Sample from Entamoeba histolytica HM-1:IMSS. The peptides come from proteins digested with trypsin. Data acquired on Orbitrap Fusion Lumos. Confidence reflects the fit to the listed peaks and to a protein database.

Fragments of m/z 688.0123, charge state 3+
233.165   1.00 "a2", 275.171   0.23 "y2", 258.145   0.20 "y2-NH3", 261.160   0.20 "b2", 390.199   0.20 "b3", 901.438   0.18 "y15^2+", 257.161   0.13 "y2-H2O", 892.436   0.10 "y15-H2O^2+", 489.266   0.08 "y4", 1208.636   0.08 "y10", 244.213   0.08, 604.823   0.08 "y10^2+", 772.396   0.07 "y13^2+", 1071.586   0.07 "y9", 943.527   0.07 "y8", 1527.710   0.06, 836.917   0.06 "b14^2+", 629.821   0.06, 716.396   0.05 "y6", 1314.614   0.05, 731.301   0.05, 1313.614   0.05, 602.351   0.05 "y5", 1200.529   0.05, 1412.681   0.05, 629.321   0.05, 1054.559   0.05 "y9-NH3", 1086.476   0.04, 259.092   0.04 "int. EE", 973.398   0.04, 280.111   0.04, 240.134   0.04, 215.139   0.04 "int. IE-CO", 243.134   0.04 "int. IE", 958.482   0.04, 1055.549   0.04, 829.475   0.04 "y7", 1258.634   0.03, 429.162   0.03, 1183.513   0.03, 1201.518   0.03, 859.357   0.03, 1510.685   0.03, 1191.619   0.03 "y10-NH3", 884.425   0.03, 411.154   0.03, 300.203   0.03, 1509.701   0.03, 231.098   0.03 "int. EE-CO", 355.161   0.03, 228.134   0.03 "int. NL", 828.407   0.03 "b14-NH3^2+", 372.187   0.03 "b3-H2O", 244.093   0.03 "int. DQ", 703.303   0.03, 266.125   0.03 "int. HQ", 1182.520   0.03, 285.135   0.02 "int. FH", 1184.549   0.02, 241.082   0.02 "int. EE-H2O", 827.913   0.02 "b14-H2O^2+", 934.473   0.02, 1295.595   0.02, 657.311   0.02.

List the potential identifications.
FIEESTFHQNLNLVDQK - high, 99%

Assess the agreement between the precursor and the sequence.
The calculated m/z equals 688.0128; accordingly, the error equals -0.8 ppm.

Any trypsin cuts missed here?
None were missed.